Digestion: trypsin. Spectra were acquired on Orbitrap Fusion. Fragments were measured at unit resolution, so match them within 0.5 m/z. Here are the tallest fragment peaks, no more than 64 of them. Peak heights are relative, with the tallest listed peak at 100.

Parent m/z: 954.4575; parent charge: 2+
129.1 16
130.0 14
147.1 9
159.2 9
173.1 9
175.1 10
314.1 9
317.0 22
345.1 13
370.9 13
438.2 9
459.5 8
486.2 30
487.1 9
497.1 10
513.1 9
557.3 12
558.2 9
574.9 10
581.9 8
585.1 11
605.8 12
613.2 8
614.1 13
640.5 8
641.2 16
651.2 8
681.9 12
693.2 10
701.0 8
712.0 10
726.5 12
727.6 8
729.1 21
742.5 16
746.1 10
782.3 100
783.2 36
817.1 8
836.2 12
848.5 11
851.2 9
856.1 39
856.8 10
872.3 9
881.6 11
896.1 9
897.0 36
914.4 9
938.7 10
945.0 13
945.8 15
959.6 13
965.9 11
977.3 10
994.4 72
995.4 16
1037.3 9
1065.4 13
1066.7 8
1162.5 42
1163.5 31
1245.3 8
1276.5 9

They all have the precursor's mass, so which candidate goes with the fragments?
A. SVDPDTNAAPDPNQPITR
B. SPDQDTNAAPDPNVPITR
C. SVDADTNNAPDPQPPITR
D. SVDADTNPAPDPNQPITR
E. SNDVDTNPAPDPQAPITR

Answer: E (SNDVDTNPAPDPQAPITR).

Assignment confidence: very strong, 99%
Peak assignments: 175.1 -> y1, 317.0 -> b3, 486.2 -> y4, 487.1 -> y4 isotope, 513.1 -> b5-H2O, 557.3 -> y5, 581.9 -> y11++, 614.1 -> b6-H2O, 729.1 -> b7-NH3, 746.1 -> b7, 782.3 -> y7, 783.2 -> y7 isotope, 914.4 -> b9, 994.4 -> y9, 995.4 -> y9 isotope, 1065.4 -> y10, 1162.5 -> y11, 1163.5 -> y11 isotope, 1276.5 -> y12